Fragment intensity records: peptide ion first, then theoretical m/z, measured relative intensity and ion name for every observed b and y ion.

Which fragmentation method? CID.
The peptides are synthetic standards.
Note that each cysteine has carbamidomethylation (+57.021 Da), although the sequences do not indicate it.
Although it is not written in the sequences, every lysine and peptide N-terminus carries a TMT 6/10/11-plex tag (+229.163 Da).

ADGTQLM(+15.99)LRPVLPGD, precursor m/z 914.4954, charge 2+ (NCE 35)
416.2343[57] "b2"
702.3620[14] "b5"
714.3975[29] "b11(2+)"
770.9396[100] "b12(2+)"
815.4460[29] "b6"
847.9767[43] "b14(2+)"
1412.7566[43] "y13"

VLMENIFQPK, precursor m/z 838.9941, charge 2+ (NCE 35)
329.2386[17] "b1"
376.2757[18] "y1"
442.3227[19] "b2"
473.3285[100] "y2"
573.3632[17] "b3"
601.3871[10] "y3"
674.8785[5] "y9(2+)"
702.4058[29] "b4"
748.4555[39] "y4"
816.4487[38] "b5"
861.5396[9] "y5"
929.5328[44] "b6"
975.5825[21] "y6"
1076.6012[33] "b7"
1104.6251[14] "y7"
1204.6598[65] "b8"
1235.6655[16] "y8"
1301.7125[2] "b9"
1348.7496[18] "y9"

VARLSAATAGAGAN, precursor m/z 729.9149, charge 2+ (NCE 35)
329.2386[6] "b1"
389.1779[2] "y5"
400.2757[3] "b2"
449.7872[1] "b7(2+)"
460.2150[2] "y6"
500.3111[5] "b8(2+)"
535.8296[10] "b9(2+)"
556.3768[6] "b3"
561.2627[2] "y7"
564.3403[22] "b10(2+)"
565.7993[1] "y13(2+)"
599.8589[43] "b11(2+)"
628.3696[80] "b12(2+)"
632.2998[1] "y8"
663.8882[100] "b13(2+)"
669.4609[4] "b4"
703.3369[3] "y9"
756.4929[3] "b5"
827.5300[5] "b6"
898.5671[7] "b7"
903.4531[1] "y11"
999.6149[6] "b8"
1059.5542[2] "y12"
1070.6520[9] "b9"
1127.6735[5] "b10"
1130.5913[9] "y13"
1198.7106[6] "b11"
1255.7321[3] "b12"
1326.7692[2] "b13"

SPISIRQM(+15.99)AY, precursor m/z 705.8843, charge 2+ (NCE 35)
317.2022[67] "b1"
614.3711[67] "b4"
615.3473[67] "b9(2+)"
1094.5663[100] "y9"

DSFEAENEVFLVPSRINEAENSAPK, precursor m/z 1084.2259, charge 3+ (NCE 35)
345.1971[8] "b1"
376.2757[10] "y1"
432.2292[5] "b2"
473.3285[56] "y2"
544.3656[6] "y3"
579.2976[8] "b3"
631.3976[8] "y4"
708.3402[27] "b4"
729.3991[1] "y11(2+)"
745.4406[15] "y5"
772.9152[2] "y12(2+)"
779.3773[13] "b5"
821.4415[100] "y13(2+)"
870.9757[24] "y14(2+)"
874.4832[5] "y6"
908.4199[24] "b6"
927.5178[17] "y15(2+)"
945.5203[18] "y7"
975.4940[9] "b15(2+)"
1001.0519[26] "y16(2+)"
1022.4628[12] "b7"
1032.0360[7] "b16(2+)"
1050.5862[36] "y17(2+)"
1074.5629[7] "y8"
1089.0575[4] "b17(2+)"
1115.1074[7] "y18(2+)"
1151.5054[31] "b8"
1153.5787[35] "b18(2+)"
1172.1289[31] "y19(2+)"
1188.6058[7] "y9"
1189.0973[8] "b19(2+)"
1236.6503[12] "y20(2+)"
1250.5739[27] "b9"
1253.6187[34] "b20(2+)"
1272.1688[40] "y21(2+)"
1301.6898[4] "y10"
1310.6400[20] "b21(2+)"
1336.6901[18] "y22(2+)"
1354.1561[30] "b22(2+)"
1389.6747[33] "b23(2+)"
1397.6422[16] "b10"
1410.2242[18] "y23(2+)"
1438.2010[3] "b24(2+)"
1453.7404[56] "y24(2+)"
1510.7263[39] "b11"
1609.7947[46] "b12"
1641.8757[22] "y13"
1740.9442[3] "y14"

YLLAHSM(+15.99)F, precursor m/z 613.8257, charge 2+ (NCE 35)
313.1216[13] "y2"
393.2336[8] "b1"
400.1537[33] "y3"
414.2525[41] "b5(2+)"
417.7126[1] "y7(2+)"
457.7685[89] "b6(2+)"
506.3176[17] "b2"
531.2862[100] "b7(2+)"
537.2126[24] "y4"
608.2497[2] "y5"
619.4017[21] "b3"
690.4388[92] "b4"
721.3338[5] "y6"
827.4977[85] "b5"
834.4178[4] "y7"
914.5297[30] "b6"

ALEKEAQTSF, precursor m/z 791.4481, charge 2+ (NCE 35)
253.1183[2] "y2"
301.2073[9] "b1"
414.2914[8] "b2"
482.2245[1] "y4"
515.3209[41] "b5(2+)"
543.3340[17] "b3"
550.8394[32] "b6(2+)"
584.8060[12] "y8(2+)"
614.8687[100] "b7(2+)"
665.3926[47] "b8(2+)"
708.9086[89] "b9(2+)"
900.5919[6] "b4"
1029.6345[10] "b5"
1039.5621[18] "y7"
1100.6716[10] "b6"
1168.6047[15] "y8"
1228.7301[5] "b7"
1281.6888[12] "y9"